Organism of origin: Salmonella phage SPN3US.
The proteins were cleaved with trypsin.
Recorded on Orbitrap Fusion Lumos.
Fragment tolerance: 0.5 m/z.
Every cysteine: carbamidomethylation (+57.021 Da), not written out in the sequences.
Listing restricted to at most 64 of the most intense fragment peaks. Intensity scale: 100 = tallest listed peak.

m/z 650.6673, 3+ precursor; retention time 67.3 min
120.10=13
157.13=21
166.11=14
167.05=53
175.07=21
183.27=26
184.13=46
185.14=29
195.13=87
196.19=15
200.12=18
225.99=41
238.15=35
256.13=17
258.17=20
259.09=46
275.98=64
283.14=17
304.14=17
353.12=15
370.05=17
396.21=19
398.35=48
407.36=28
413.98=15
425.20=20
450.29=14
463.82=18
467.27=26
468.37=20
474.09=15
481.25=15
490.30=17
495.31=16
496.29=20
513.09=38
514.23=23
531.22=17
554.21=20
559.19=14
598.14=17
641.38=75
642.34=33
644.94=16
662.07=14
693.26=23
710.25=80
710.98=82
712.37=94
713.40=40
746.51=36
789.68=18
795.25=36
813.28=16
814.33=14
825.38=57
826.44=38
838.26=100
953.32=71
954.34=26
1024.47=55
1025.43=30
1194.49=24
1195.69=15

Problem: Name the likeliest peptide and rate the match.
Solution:
1. QM[Oxidation]PSAPQGLAQLASHIER (0.99)

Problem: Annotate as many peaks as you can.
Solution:
m/z 175.07: y1
m/z 304.14: y2
m/z 554.21: y4
m/z 641.38: y5
m/z 712.37: y6
m/z 825.38: y7
m/z 953.32: y8
m/z 1024.47: y9
m/z 1194.49: y11
m/z 598.14: y11^2
m/z 662.07: y12^2
m/z 710.25: y13^2
m/z 474.09: y13^3
m/z 789.68: y15^2
m/z 838.26: y16^2
m/z 559.19: y16^3
m/z 275.98: b2
m/z 531.22: b5
m/z 813.28: b8
m/z 463.82: b9^2
m/z 157.13: y1-H2O
m/z 258.17: b2-H2O
m/z 795.25: b8-H2O
m/z 490.30: b10-H2O^2
m/z 513.09: y9^2 or b5-H2O
m/z 644.94: precursor-H2O^3
m/z 642.34: y5+i
m/z 713.40: y6+i
m/z 826.44: y7+i
m/z 954.34: y8+i
m/z 1025.43: y9+i
m/z 1195.69: y11+i

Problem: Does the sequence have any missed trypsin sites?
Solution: Zero missed sites.